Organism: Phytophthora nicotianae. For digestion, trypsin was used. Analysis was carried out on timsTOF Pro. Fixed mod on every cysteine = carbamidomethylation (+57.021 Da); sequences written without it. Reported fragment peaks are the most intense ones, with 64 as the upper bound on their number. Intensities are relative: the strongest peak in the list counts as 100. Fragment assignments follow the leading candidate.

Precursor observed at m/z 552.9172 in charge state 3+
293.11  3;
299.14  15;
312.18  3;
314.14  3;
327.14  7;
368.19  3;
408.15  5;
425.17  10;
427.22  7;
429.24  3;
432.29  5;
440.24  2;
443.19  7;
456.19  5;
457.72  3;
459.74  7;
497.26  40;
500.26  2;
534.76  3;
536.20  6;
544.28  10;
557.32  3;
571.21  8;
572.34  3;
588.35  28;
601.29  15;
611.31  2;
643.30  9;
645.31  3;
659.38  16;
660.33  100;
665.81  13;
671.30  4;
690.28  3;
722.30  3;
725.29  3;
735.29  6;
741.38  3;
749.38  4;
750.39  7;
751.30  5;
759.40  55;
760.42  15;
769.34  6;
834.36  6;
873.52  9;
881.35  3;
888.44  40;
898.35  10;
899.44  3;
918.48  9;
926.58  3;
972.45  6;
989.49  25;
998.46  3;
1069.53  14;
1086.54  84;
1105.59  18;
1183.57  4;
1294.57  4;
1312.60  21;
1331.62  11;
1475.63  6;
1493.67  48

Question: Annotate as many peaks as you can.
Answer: 312.18 y(2), 440.24 y(3), 497.26 y(4), 660.33 y(5), 759.40 y(6), 888.44 y(7), 989.49 y(8), 1086.54 y(9), 601.29 y(10)(2+), 665.81 y(11)(2+), 1493.67 y(12), 327.14 b(2), 571.21 b(4), 898.35 b(7), 643.30 y(5)-NH3, 1069.53 y(9)-NH3, 1183.57 y(10)-H2O, 1312.60 y(11)-H2O, 751.30 b(6)-H2O, 299.14 a(2), 293.11 internal-YE, 314.14 internal-DPT, 408.15 internal-YED, 427.22 internal-PTEV

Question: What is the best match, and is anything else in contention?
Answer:
  YYEDPTEVYGQHR [near certain]

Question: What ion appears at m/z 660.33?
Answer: At m/z 660.33 the ion is y(5), which denotes the last 5 residues (YGQHR), charge 1+.

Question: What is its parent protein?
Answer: NADH dehydrogenase [ubiquinone] 1 alpha subcomplex subunit 12 (AM587_10006796, W2LRD3), residues 78 to 90.